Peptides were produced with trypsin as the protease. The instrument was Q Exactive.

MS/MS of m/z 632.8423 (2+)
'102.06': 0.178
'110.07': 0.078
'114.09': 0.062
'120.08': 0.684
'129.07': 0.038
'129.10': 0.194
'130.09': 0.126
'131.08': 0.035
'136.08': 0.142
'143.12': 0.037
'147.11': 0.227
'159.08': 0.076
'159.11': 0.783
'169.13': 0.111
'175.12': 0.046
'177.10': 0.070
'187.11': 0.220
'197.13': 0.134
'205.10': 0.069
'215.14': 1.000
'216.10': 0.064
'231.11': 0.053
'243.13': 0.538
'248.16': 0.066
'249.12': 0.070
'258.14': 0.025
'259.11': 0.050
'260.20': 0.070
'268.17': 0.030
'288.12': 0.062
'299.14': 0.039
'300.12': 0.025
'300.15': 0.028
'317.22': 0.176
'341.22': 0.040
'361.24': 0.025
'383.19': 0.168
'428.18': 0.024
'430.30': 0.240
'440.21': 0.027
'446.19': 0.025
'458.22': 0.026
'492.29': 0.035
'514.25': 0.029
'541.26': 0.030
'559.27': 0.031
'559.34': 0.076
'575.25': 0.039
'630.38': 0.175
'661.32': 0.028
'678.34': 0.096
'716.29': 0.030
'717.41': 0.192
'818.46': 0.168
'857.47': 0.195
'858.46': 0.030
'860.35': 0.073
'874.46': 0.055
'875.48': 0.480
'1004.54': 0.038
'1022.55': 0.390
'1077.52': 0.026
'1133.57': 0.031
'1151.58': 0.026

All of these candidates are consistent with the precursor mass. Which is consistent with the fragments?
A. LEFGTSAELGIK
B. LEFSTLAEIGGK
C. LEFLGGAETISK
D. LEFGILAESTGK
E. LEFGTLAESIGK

Choice A (LEFGTSAELGIK). Ion matches (b and y): 12 for A, 6 for B, 5 for C, 6 for D and 8 for E.

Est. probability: 99%
Identified fragments: imm(E) = 102.06; imm(F) = 120.08; y1-H2O = 129.10; y1-NH3 = 130.09; internal GT-CO = 131.08; y1 = 147.11; internal GT = 159.08; internal FG-CO = 177.10; internal FG = 205.10; a2 = 215.14; b2 = 243.13; y2 = 260.20; internal SAE = 288.12; internal ELG = 300.15; y3 = 317.22; y4 = 430.30; y5 = 559.34; y6 = 630.38; y7 = 717.41; y8 = 818.46; y9-H2O = 857.47; y9-NH3 = 858.46; y9 = 875.48; y10-H2O = 1004.54; y10 = 1022.55; y11-H2O = 1133.57; y11 = 1151.58
Probably mixed in: SVSDPVADMLTK, charge 2, m/z 631.82; its peaks: b2 = 187.11; y2 = 248.16; y3 = 361.24; y4 = 492.29; y6 = 678.34; y8 = 874.46